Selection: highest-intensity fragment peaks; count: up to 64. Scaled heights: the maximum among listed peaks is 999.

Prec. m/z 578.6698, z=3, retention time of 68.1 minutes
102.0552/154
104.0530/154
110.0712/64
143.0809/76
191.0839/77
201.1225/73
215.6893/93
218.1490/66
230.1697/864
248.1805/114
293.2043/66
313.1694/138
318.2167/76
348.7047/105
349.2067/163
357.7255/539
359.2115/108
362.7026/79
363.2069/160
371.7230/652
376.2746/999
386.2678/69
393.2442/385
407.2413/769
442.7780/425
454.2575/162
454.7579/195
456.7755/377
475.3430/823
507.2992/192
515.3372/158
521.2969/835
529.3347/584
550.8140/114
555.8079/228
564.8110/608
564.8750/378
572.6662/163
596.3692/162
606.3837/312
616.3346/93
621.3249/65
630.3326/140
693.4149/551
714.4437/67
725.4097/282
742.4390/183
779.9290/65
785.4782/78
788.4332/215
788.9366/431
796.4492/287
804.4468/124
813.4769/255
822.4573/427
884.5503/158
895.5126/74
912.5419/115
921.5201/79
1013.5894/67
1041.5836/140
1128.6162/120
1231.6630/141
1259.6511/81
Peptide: (+229.16)-RVQEAVESMVK(+229.16)
Assignment confidence: 99%
PTMs: a TMT 6/10/11-plex tag on the N-terminus and a TMT 6/10/11-plex tag on K11
Monoisotopic mass: 1732.9911 Da
Share of listed intensity explained: 68%
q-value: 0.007
Cleavage: one end was not made by the enzyme
Order not fixed by the main ion series: V2-E4
Matched peaks:
102.0552: immonium E
104.0530: immonium M
230.1697: cleaved tag
363.2069: b4-NH3++
371.7230: b4++
376.2746: y1
386.2678: b1
407.2413: b5++
456.7755: b6++
475.3430: y2
521.2969: b7++
555.8079: b8-H2O++
564.8110: b8++
572.6662: precursor-H2O+++
596.3692: b3-NH3
606.3837: y3
616.3346: y9-H2O++
621.3249: b9-H2O++
630.3326: b9++
693.4149: y4
714.4437: a4
725.4097: b4-NH3
742.4390: b4
785.4782: a5
796.4492: b5-NH3
804.4468: y5-H2O
813.4769: b5
822.4573: y5
884.5503: a6
895.5126: b6-NH3
912.5419: b6
921.5201: y6
1013.5894: a7
1041.5836: b7
1128.6162: b8
1231.6630: a9
1259.6511: b9

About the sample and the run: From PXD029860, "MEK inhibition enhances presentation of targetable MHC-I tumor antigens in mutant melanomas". Sample origin: Homo sapiens. Recorded for this sample: strain: SK-MEL-2; material: melanoma cells. Peptides were produced with trypsin as the protease. Acquired on Orbitrap Exploris 480 with HCD.